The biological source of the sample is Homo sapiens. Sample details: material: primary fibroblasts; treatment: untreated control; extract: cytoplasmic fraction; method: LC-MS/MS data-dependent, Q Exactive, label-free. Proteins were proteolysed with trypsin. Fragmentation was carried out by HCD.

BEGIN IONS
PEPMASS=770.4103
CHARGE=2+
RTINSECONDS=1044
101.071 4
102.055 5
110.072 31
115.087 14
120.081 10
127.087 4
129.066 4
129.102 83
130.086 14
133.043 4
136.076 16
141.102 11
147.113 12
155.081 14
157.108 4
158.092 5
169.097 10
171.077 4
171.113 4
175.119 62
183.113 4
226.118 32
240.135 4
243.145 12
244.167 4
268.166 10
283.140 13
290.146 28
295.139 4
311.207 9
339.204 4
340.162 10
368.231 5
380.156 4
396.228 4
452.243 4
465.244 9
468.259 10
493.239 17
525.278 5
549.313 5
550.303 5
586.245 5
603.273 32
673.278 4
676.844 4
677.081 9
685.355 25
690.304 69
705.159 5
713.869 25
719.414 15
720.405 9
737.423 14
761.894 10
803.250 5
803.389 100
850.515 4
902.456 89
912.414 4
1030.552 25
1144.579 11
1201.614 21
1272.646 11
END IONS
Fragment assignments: y(1) = 175.119, y(2) = 290.146, y(5) = 603.273, y(6) = 690.304, y(7) = 803.389, y(8) = 902.456, y(9) = 1030.552, y(11) = 1201.614, y(12) = 1272.646, y(13)^2 = 685.355, y(14)^2 = 713.869, b(2) = 171.113, b(3) = 268.166, b(4) = 339.204, b(5) = 396.228, b(8) = 737.423, b(9) = 850.515, y(1)-18 = 157.108, y(1)-17 = 158.092, y(5)-17 = 586.245, y(6)-17 = 673.278, y(13)-17^2 = 676.844, b(6)-17 = 493.239, b(8)-18 = 719.414, b(8)-17 = 720.405, a(4) = 311.207, a(5) = 368.231, p-17^2 = 761.894, int. AG-28 = 101.071, int. GP-28 = 127.087, int. AG = 129.066, int. PA-28 = 141.102, int. GP = 155.081, int. PA = 169.097, int. GPA = 226.118, int. NK = 243.145, int. GPAG = 283.140, int. PAGN = 340.162, int. PAGNK = 468.259, E immonium = 102.055
Putative peptide: LGPAGNKVISPSEDR
Confidence: very high
Mods: none
Elemental formula: C65H110N20O23
Mass error: +0.5 ppm
Cleavages seen: 12 of 14
Protein: Protein kinase C alpha type (PRKCA, P17252)
Position in protein: 310-324
Observed mass: 1538.806 Da